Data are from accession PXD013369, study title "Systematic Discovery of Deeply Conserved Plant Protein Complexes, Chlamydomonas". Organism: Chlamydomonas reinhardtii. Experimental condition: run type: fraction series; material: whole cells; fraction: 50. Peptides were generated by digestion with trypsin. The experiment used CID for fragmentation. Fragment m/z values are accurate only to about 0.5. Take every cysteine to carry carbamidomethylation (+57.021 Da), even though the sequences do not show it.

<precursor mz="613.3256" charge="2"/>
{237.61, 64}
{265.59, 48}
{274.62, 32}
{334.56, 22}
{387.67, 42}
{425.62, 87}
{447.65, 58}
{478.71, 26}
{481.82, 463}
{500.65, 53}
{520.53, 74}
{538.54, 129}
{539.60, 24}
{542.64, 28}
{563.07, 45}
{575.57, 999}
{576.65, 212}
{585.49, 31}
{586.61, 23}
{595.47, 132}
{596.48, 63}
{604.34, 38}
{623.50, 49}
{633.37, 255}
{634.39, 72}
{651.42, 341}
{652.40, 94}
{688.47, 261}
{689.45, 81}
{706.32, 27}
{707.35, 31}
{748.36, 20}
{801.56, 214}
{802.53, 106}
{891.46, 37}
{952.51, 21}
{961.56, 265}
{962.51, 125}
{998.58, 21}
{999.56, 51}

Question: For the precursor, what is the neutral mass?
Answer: Take the m/z, subtract 1.00728, multiply what remains by 2, and you get 1224.637 Da.

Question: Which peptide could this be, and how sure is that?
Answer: TYCLLPGFVR
Confidence: near certain

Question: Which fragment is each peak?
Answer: 520.53 b4-H2O+ | 538.54 b4+ | 539.60 b4+ iso1 | 563.07 y9++ | 575.57 y5+ | 576.65 y5+ iso1 | 623.50 a5+ | 633.37 b5-H2O+ | 634.39 b5-H2O+ iso1 | 651.42 b5+ | 652.40 b5+ iso1 | 688.47 y6+ | 689.45 y6+ iso1 | 748.36 b6+ | 801.56 y7+ | 802.53 y7+ iso1 | 952.51 b8+ | 961.56 y8+ | 962.51 y8+ iso1